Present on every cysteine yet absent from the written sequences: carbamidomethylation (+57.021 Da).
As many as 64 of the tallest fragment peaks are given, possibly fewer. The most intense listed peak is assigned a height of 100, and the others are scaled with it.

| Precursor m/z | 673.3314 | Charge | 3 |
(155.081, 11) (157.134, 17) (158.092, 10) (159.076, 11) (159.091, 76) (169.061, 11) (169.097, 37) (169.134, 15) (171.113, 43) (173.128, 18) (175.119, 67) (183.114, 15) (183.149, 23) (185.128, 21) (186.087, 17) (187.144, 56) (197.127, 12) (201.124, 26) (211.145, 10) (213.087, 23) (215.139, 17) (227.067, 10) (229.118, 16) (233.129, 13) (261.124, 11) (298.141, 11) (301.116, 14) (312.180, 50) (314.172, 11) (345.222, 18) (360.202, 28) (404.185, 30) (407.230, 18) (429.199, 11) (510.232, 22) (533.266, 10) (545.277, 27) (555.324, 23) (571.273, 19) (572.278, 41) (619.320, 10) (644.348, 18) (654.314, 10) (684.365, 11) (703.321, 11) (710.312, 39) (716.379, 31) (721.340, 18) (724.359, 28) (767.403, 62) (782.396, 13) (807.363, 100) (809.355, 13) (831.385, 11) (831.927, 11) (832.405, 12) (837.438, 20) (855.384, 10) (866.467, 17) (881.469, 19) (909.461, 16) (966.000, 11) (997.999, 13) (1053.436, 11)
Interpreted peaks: 175.119 = y1 +R, 510.232 = y4 +YGD, 710.312 = y6 +AE, 807.363 = y7 +P, 404.185 = y7++, 724.359 = y13++, 571.273 = b6, 158.092 = y1-NH3, 298.141 = internal PAE, 314.172 = internal AIE, 429.199 = internal IEAD
Candidate: AAIEADLIEDGLPAEYGDR (90%)
Modified residues: none | Formula: C87H136N22O33 | Monoisotopic mass: 2016.9640 Da | Mass error: +4.1 ppm | Backbone bonds with an ion: 5 of 18 | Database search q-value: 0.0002 | Species: Cupriavidus metallidurans | Order taken from the database: A1-D6, L7-L12, A14-E15, Y16-D18

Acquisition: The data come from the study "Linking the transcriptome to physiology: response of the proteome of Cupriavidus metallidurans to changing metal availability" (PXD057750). Sample from Cupriavidus metallidurans CH34. Recorded for this sample: medium: Tris-buffered mineral salt medium with sodium gluconate. The peptides come from proteins digested with trypsin. Spectra were acquired by HCD fragmentation; the instrument was Orbitrap Exploris 480.